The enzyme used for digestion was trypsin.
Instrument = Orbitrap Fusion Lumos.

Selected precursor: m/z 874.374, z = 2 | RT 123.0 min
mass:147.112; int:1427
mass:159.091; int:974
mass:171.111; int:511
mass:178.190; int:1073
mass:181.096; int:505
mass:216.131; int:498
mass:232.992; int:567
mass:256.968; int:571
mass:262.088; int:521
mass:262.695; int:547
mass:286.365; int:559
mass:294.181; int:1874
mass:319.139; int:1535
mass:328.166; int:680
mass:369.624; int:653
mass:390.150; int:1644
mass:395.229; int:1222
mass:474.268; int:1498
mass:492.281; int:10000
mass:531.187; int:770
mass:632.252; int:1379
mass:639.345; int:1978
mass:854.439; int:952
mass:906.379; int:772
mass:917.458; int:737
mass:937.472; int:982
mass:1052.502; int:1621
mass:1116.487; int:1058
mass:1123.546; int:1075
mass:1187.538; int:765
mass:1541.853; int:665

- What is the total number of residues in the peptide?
  Its length is 15 residues.

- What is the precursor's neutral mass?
  1746.733 Da, calculated as (m/z − 1.00728) × 2.

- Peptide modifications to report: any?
  Yes, the peptide has cyclisation to pyroglutamate on the N-terminus and oxidation on M8.

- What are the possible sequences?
  * (-17.03)-QMFGNADM(+15.99)NTFPTFK, probability 99%

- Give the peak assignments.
  147.112 y1, 262.088 internal-M(+15.99)N, 294.181 y2, 319.139 internal-FGN, 390.150 b3, 395.229 y3, 474.268 y4-H2O, 492.281 y4, 632.252 b6, 639.345 y5, 854.439 y7, 937.472 y8-CH4SO, 1052.502 y9-CH4SO, 1116.487 y9, 1123.546 y10-CH4SO, 1187.538 y10

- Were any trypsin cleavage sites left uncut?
  Zero missed sites.

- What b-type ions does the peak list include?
  b3 and b6.